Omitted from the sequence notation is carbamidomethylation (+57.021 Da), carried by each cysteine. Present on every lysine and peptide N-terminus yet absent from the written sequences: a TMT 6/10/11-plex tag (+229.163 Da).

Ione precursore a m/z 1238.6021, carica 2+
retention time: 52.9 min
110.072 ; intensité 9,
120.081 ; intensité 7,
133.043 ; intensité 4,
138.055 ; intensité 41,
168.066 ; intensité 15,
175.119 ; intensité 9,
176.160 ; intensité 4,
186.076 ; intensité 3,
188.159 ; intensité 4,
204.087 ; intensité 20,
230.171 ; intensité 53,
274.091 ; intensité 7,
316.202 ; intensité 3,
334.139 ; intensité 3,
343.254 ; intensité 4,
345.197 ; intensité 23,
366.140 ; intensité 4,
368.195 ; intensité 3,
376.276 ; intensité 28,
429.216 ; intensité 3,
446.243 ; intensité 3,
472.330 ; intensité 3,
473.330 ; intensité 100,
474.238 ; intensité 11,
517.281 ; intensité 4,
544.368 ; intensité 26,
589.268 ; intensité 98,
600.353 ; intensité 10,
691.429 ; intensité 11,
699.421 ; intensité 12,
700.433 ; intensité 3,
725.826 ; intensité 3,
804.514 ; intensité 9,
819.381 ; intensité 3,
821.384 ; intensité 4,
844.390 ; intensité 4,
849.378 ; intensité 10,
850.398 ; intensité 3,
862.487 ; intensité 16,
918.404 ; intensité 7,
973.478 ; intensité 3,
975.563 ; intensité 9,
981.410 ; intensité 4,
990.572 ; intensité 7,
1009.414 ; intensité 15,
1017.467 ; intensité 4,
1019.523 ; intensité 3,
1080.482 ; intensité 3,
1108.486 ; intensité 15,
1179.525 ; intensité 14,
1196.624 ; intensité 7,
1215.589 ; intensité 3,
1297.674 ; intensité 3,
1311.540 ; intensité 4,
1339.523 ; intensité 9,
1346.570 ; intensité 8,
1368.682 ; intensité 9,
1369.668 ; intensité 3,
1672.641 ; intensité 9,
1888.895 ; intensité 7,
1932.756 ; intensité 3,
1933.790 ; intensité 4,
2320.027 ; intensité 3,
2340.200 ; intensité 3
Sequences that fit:
1. DEDPYCVACFGELFAPK [very high, 99%]
Precursor mass error: +1.6 ppm
Intensity explained: 62%
Backbone bonds with an ion: 14 of 16
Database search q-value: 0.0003
Observed mass: 2475.190 Da
Residues the ladder does not order: P4-Y5, G11-E12
Peaks accounted for: 376.28 y1 | 473.33 y2 | 544.37 y3 | 691.43 y4 | 804.51 y5 | 990.57 y7 | 1297.67 y9 | 345.20 b1 | 474.24 b2 | 589.27 b3 | 849.38 b5 | 1009.41 b6 | 1108.49 b7 | 1179.53 b8 | 1339.52 b9 | 446.24 a2 | 821.38 a5 | 1080.48 a7 | 334.14 internal-FGE | 120.08 immonium F | 133.04 immonium C(cam) | 230.17 tag ion

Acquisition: Organism of origin: Homo sapiens. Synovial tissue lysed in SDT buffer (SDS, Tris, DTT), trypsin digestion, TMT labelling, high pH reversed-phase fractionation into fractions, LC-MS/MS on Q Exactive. Conditions of this sample: run type: fraction series; material: synovial tissue; mixed groups: rheumatoid arthritis pools and osteoarthritis pools; extract: high pH reversed-phase peptide fraction. The protease here was trypsin. Instrument and fragmentation method: Q Exactive, HCD.